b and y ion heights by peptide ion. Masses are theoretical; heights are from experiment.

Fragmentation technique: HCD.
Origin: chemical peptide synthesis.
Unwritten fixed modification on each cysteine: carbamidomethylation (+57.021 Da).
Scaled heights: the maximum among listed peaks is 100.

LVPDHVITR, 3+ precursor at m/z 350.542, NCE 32
175.12	56	y1+
213.16	14	b2+
276.17	21	y2+
313.19	55	y5++
370.71	20	y6++
389.25	86	y3+
419.23	18	y7++
488.32	100	y4+
625.38	60	y5+
740.40	40	y6+
837.46	2	y7+

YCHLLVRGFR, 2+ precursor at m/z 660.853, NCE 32
175.12	99	y1+
322.19	14	y2+
324.10	28	b2+
379.21	47	y3+
461.16	92	b3+
499.31	100	y8++
500.26	9	b8++
535.31	12	y4+
574.24	39	b4+
579.32	45	y9++
634.38	17	y5+
687.33	22	b5+
747.46	28	y6+
786.40	14	b6+
860.55	24	y7+
942.50	14	b7+
997.61	17	y8+
999.52	9	b8+
1146.59	37	b9+

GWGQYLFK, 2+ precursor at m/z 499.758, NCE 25
147.11	5	y1+
244.11	44	b2+
294.18	9	y2+
301.13	1	b3+
407.27	3	y3+
471.25	6	y7++
570.33	6	y4+
698.39	4	y5+
755.41	100	y6+

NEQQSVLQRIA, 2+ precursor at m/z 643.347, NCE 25
203.14	7	y2+
244.09	38	b2+
359.24	48	y3+
372.15	43	b3+
457.77	4	y8++
487.30	50	y4+
500.21	32	b4+
521.80	32	y9++
542.28	72	b9++
586.33	5	y10++
587.24	13	b5+
598.82	27	b10++
600.38	100	y5+
686.31	15	b6+
699.45	37	y6+
786.48	96	y7+
799.39	12	b7+
914.54	83	y8+
927.45	8	b8+
1042.60	46	y9+
1083.55	10	b9+

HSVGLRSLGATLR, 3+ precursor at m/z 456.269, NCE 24
175.12	5	y1+
225.10	14	b2+
517.31	5	y5+
522.32	12	y10++
540.30	3	b11++
571.85	42	y11++
596.84	2	b12++
615.37	100	y12++
717.43	2	y7+

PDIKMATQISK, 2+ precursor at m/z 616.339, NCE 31
147.11	36	y1+
213.09	96	b2+
234.14	47	y2+
326.17	36	b3+
347.23	21	y3+
443.23	6	b8++
453.76	19	y8++
454.27	17	b4+
510.30	34	y9++
543.29	6	b10++
567.81	66	y10++
585.31	19	b5+
647.37	36	y6+
757.39	6	b7+
778.41	100	y7+
885.45	19	b8+
906.51	58	y8+
1019.59	9	y9+
1134.62	55	y10+

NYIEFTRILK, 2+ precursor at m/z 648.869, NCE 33
147.11	22	y1+
260.20	11	y2+
278.11	51	b2+
373.28	1	y3+
389.25	3	y6++
391.20	25	b3+
453.77	4	y7++
462.73	4	b7++
510.32	12	y8++
520.24	3	b4+
529.38	4	y4+
591.85	8	y9++
630.43	12	y5+
777.50	42	y6+
906.54	100	y7+
924.46	8	b7+
1019.62	81	y8+
1037.54	5	b8+
1150.63	7	b9+
1182.69	3	y9+